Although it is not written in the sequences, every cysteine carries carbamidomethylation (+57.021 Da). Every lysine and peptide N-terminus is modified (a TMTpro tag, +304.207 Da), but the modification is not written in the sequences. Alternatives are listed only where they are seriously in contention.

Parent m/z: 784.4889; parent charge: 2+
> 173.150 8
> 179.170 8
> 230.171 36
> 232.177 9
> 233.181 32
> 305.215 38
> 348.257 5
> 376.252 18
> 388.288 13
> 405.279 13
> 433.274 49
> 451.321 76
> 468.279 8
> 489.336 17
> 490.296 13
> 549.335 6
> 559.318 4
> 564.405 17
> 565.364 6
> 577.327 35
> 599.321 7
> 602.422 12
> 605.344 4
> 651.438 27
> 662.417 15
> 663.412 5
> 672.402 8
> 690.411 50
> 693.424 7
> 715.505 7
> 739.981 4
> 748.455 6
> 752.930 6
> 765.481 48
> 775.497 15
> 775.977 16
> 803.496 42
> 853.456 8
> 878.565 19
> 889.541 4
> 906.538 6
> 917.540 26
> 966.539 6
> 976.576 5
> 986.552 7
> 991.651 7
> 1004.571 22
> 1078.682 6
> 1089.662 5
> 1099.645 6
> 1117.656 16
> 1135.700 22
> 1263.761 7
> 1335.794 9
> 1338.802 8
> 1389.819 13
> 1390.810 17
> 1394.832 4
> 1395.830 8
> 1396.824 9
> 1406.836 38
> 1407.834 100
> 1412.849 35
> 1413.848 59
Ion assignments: 451.321: y1 +K, 564.405: y2 +L, 651.438: y3 +S, 765.481: y4 +N, 878.565: y5 +I, 991.651: y6 +L, 1078.682: y7 +S, 1135.700: y8 +G, 433.274: b1 +Q, 490.296: b2 +G, 577.327: b3 +S, 690.411: b4 +L, 803.496: b5 +I, 917.540: b6 +N, 1004.571: b7 +S, 1117.656: b8 +L, 748.455: y4-NH3, 559.318: b3-H2O, 672.402: b4-H2O, 986.552: b7-H2O, 1099.645: b8-H2O, 405.279: a1, 549.335: a3, 662.417: a4, 775.497: a5, 889.541: a6, 976.576: a7, 1089.662: a8, 775.977: precursor-NH3++, 305.215: intact tag
ID: QGSLINSLK
Probability: 99%
Chemical formula: C57[13C]14H124N14[15N]4O20
Theoretical neutral mass: 1566.9590 Da
Precursor error: +2.7 ppm
Bond coverage: 8 of 8
Species: Homo sapiens
Order not shown by the fragments: none

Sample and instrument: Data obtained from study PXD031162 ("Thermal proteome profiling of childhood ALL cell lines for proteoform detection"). The sample material stems from Homo sapiens. Conditions of this sample: material: cells; health: childhood B cell precursor acute lymphoblastic leukemia; extract: soluble protein after heat treatment; fraction: 56. Enzymatic digestion was performed using trypsin. MS instrument: Q Exactive HF | fragmentation: HCD.